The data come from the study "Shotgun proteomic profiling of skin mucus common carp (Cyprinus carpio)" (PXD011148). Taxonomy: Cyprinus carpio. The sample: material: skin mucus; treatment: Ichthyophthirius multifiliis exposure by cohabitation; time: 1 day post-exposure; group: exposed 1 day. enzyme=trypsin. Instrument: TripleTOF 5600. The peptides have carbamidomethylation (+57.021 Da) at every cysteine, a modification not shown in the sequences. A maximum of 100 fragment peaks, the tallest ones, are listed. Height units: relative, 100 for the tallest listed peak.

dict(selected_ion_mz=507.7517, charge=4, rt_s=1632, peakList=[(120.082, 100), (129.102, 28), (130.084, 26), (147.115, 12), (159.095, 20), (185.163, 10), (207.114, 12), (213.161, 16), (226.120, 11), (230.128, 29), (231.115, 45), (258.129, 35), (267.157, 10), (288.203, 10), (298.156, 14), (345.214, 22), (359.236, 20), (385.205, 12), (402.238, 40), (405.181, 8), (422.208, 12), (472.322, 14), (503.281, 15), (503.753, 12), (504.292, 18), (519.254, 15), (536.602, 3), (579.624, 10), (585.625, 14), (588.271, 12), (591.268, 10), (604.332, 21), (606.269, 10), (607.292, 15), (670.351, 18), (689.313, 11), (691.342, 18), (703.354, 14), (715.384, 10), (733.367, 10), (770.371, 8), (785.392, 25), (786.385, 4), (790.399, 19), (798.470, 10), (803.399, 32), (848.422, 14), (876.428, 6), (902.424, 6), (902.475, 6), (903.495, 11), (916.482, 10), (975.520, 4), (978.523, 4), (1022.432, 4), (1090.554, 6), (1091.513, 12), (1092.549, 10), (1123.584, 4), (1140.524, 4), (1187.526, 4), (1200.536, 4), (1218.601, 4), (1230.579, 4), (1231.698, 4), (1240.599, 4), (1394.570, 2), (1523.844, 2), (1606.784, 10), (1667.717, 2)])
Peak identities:
y1: 147.115
y3: 345.214
y4: 402.238
y5: 503.281
y6: 604.332
y9: 975.520
y10: 1090.554
y14(2+): 803.399
y1-H2O: 129.102
y1-NH3: 130.084
y4-NH3: 385.205
b2-H2O: 258.129
b5-H2O: 606.269
imm F: 120.082
imm W: 159.095
Proposed peptides:
* QFFSNWKDKDQTTGPTK (confidence 99%)
PTMs: none
Chemical formula: C91H134N24O29
Error: +1.4 ppm
Order not shown by the fragments: Q1-F3, S4-K7, K9-Q11, P15-T16